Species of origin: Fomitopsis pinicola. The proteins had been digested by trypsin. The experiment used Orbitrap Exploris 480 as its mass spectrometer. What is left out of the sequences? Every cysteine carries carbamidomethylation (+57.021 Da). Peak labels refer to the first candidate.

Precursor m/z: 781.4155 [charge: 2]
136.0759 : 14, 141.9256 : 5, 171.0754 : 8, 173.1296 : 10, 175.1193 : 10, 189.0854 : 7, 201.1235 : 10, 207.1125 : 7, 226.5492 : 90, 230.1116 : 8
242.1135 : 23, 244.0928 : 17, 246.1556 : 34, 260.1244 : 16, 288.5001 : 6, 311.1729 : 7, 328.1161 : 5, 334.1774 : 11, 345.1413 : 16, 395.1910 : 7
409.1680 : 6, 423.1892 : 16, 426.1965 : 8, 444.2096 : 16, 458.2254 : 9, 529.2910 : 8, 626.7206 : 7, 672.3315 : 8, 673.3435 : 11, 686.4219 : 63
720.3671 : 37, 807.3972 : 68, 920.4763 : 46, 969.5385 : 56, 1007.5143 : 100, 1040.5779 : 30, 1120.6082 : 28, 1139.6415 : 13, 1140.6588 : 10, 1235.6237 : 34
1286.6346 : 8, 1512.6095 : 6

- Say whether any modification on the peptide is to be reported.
  No, there is none to report.

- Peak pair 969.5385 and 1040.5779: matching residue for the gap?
  Measured gap 71.0394 versus residue mass 71.0371: a match to alanine (A).

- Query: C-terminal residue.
  R, that is, arginine.

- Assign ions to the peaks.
  175.1193: y1, 686.4219: y6, 969.5385: y9, 1040.5779: y10, 1139.6415: y11, 189.0854: b2, 260.1244: b3, 423.1892: b4, 171.0754: b2-H2O, 242.1135: b3-H2O, 672.3315: b7-H2O, 395.1910: a4, 334.1774: internal AYV, 136.0759: Y immonium

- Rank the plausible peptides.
  STAYVAPADPSITLR - 99%
Probably mixed in: VTQDLSISPVYDAR, charge 2, m/z 782.40; its peaks: 201.1235: b2, 246.1556: y2, 444.2096: b4, 720.3671: y6, 807.3972: y7, 1007.5143: y9, 1120.6082: y10, 1235.6237: y11